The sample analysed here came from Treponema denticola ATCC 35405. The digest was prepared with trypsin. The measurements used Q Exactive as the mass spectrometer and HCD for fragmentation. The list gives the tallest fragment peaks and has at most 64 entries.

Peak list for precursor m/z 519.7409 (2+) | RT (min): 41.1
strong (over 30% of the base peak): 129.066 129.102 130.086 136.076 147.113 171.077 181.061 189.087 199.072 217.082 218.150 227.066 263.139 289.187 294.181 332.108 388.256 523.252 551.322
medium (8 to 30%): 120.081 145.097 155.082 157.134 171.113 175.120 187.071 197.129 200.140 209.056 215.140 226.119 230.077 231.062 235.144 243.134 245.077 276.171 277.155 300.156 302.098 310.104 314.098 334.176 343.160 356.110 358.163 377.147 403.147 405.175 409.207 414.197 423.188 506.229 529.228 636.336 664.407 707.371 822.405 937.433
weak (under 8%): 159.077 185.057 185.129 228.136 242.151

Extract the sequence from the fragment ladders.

The precursor m/z of 519.7409 at charge 2+ translates to a neutral mass of 1037.467 Da.

For the y series, read from the C-terminus and start from water plus a proton (19.018):
y1 147.113: +128.095 = K
y2 294.181: +147.068 = F
y3 409.207: +115.026 = D
y4 523.252: +114.045 = N
y5 636.336: +113.084 = L/I
y6 707.371: +71.035 = A
y7 822.405: +115.034 = D
y8 937.433: +115.028 = D
Gap between the last y ion and the whole peptide (MH+): 101.04 = T

The b series is read from the N-terminus and starts from a proton (1.007):
b2 217.082: +216.075 = a gap that fits D + T, or E + S (order open)
b3 332.108: +115.026 = D
b4 403.147: +71.039 = A

The spectrum is assigned to TDDAINDFK, calculated mass 1037.467 Da. The steps do not tell L from I, so the letters chosen there are not shown by the ladders.

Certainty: almost certain
Peak identities: imm(F) 120.08 | y1-H2O 129.10 | y1-NH3 130.09 | y1 147.11 | a2 189.09 | b2-H2O 199.07 | b2 217.08 | y2-H2O 276.17 | y2-NH3 277.16 | y2 294.18 | internal DAI 300.16 | internal DDA 302.10 | b3-H2O 314.10 | b3 332.11 | internal IND 343.16 | internal NDF 377.15 | b4 403.15 | y3 409.21 | internal DAIN 414.20 | y4-NH3 506.23 | y4 523.25 | y5 636.34 | y6 707.37 | y7 822.41 | y8 937.43